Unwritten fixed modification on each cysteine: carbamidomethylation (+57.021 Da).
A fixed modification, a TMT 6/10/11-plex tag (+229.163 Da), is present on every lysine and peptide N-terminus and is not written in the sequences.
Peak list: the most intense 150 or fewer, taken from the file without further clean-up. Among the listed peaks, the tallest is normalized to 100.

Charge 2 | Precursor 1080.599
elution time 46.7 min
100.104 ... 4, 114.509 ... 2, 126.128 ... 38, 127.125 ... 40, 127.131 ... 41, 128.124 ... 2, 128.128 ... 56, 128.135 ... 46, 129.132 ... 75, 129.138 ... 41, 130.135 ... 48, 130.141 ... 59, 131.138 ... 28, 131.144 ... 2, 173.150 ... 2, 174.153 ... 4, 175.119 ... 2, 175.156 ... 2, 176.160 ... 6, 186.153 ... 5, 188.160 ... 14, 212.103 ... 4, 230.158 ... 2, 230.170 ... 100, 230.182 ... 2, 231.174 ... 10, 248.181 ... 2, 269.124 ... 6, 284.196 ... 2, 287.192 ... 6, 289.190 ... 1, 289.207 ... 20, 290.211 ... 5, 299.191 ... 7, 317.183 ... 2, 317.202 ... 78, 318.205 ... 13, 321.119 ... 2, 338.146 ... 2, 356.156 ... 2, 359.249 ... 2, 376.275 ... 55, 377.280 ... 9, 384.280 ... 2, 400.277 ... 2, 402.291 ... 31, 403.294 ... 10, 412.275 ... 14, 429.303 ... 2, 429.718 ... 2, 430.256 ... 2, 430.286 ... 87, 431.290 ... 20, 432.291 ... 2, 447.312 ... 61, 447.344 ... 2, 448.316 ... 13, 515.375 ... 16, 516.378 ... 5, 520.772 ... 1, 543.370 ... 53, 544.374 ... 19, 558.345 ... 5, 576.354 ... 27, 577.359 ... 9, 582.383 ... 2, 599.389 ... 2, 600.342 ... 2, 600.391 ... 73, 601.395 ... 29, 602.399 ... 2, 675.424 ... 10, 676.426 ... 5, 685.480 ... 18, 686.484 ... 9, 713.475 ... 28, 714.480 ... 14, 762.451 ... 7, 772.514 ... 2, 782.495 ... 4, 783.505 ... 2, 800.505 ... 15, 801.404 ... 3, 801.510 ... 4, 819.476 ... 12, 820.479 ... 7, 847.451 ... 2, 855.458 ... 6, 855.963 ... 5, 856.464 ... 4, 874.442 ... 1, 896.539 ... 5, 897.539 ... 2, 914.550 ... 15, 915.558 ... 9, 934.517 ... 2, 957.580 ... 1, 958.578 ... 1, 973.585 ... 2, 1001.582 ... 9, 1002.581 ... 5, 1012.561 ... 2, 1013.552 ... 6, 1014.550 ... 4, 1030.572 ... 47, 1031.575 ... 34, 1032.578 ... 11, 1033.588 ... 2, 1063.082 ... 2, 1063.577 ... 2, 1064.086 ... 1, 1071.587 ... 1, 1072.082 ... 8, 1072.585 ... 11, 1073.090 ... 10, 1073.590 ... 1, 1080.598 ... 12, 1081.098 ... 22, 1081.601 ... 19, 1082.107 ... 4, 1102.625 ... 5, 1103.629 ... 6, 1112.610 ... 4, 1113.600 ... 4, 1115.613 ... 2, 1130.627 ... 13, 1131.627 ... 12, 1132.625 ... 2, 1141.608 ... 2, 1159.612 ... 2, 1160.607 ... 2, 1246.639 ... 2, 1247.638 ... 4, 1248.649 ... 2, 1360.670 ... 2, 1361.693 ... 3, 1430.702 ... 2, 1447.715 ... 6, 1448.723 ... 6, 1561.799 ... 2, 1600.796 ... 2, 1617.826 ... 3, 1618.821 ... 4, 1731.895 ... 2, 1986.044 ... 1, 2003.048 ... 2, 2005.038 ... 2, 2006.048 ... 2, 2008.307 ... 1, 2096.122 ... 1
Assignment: SLLGLSNSEPNGSVEAK
Confidence in the match: very strong, 99%
Matched intensity: 92%; Cleavages seen: 15 of 16; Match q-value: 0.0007; Source protein: Striatin-3 (Strn3, Q9ERG2); Location: 202-218; Neutral mass: 2159.183 Da; Order not fixed by the main ion series: P10-N11
Peak identities:
reporter ion: 126.128
reporter ion: 127.125
reporter ion: 127.131
reporter ion: 128.124
reporter ion: 128.128
reporter ion: 128.135
reporter ion: 129.132
reporter ion: 129.138
reporter ion: 130.135
reporter ion: 130.141
reporter ion: 131.138
reporter ion: 131.144
int. PN: 212.103
cleaved tag: 230.170
cleaved tag M+1: 231.174
int. PNG: 269.124
int. LLG: 284.196
a1: 289.207
a1 M+1: 290.211
b1: 317.202
b1 M+1: 318.205
int. PNGS: 356.156
y1-NH3: 359.249
y1: 376.275
y1 M+1: 377.280
a2: 402.291
a2 M+1: 403.294
b2-H2O: 412.275
y2-H2O: 429.303
b2: 430.286
b2 M+1: 431.290
b2 M+2: 432.291
y2: 447.312
y2 M+1: 448.316
a3: 515.375
a3 M+1: 516.378
b3: 543.370
b3 M+1: 544.374
y3-H2O: 558.345
y3: 576.354
y3 M+1: 577.359
b4-H2O: 582.383
b4: 600.391
b4 M+1: 601.395
b4 M+2: 602.399
y4: 675.424
y4 M+1: 676.426
a5: 685.480
a5 M+1: 686.484
b5: 713.475
b5 M+1: 714.480
y5: 762.451
a6: 772.514
b6-H2O: 782.495
b6-H2O M+1: 783.505
b6: 800.505
b6 M+1: 801.510
y6: 819.476
y6 M+1: 820.479
b7-H2O: 896.539
b7-H2O M+1: 897.539
b7: 914.550
b7 M+1: 915.558
a8: 973.585
b8: 1001.582
b8 M+1: 1002.581
y8-H2O: 1012.561
y8-NH3: 1013.552
y8-NH3 M+1: 1014.550
y8: 1030.572
y8 M+1: 1031.575
y8 M+2: 1032.578
y8 M+3: 1033.588
precursor-H2O++: 1071.587
precursor-NH3++: 1072.082
precursor-NH3++ M+1: 1072.585
precursor-NH3++ M+2: 1073.090
precursor-NH3++ M+3: 1073.590
precursor++: 1080.598
precursor++ M+1: 1081.098
precursor++ M+2: 1081.601
precursor++ M+3: 1082.107
a9: 1102.625
a9 M+1: 1103.629
b9-H2O: 1112.610
b9-NH3: 1113.600
b9: 1130.627
b9 M+1: 1131.627
b9 M+2: 1132.625
y9-H2O: 1141.608
y9: 1159.612
y9 M+1: 1160.607
y10: 1246.639
y12-NH3: 1430.702
y12: 1447.715
y12 M+1: 1448.723
y14-NH3: 1600.796
y14: 1617.826
y14 M+1: 1618.821

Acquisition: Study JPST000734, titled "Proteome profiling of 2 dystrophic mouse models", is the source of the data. organism=Mus musculus. Experimental condition: strain: C57BL/6 background; material: tibialis anterior muscle; health: mixed: healthy and Duchenne muscular dystrophy models; multiplexed genotypes: wild type, mdx, mdx52 (3 mice each); fraction: IEF fraction 56. enzyme=trypsin. Fragment spectra were generated by HCD and measured on Q Exactive.